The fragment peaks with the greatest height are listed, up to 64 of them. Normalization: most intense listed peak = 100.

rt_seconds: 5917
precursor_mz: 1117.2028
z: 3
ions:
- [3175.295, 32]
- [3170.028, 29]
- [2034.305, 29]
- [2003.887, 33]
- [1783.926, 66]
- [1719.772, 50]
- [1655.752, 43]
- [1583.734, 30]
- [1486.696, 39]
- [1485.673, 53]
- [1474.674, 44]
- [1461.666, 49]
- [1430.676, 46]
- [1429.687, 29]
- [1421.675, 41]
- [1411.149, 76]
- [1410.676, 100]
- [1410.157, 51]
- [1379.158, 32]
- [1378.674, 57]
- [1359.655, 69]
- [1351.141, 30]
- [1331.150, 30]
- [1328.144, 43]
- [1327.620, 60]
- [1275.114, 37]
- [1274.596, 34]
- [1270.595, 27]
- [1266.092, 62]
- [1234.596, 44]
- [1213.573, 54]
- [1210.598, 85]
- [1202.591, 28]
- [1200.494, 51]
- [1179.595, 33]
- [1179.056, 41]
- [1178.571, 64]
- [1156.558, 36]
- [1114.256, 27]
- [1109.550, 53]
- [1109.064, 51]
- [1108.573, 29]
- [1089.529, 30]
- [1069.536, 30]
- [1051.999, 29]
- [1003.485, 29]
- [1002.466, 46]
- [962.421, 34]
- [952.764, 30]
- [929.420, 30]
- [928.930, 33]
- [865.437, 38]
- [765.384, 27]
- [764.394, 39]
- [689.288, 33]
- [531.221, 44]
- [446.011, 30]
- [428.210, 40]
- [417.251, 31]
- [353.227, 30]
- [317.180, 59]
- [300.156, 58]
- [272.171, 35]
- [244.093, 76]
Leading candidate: LADQCTGLQGFLVFHSFGGGTGSGFTSLLM(+15.99)ER, 0.99
Mods: oxidation on M30 | Calculated mass: 3348.5907 Da | Measured neutral mass: 3348.587 Da
Marked peaks:
  1410.676 y(14)-H2O
  1210.598 y(23)^2
  1359.655 y(26)^2
  1266.092 y(24)-NH3^2
  300.156 b(3)
  1213.573 y(11)
  1485.673 y(15)
  1410.157 y(27)^2
  1719.772 y(17)
  1461.666 y(28)^2
  1002.466 y(19)^2
  531.221 b(5)
  1328.144 b(27)-H2O^2
  428.210 b(4)
  764.394 y(6)
  865.437 y(7)
  1156.558 y(10)
  1274.596 y(24)^2
  689.288 b(7)
  2003.887 y(19)
  928.930 y(18)^2
  1069.536 y(9)
  1331.150 y(25)^2
  1351.141 y(26)-NH3^2
  1051.999 y(20)^2
  1429.687 y(28)-CH4SO^2

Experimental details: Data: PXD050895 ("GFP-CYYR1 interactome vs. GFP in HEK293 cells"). Organism of origin: Homo sapiens. Sample conditions: strain: HEK293; material: cell lysate; extract: GFP-Trap affinity pull-down. The digestion used trypsin. Instrument: Q Exactive HF-X; fragmentation: HCD.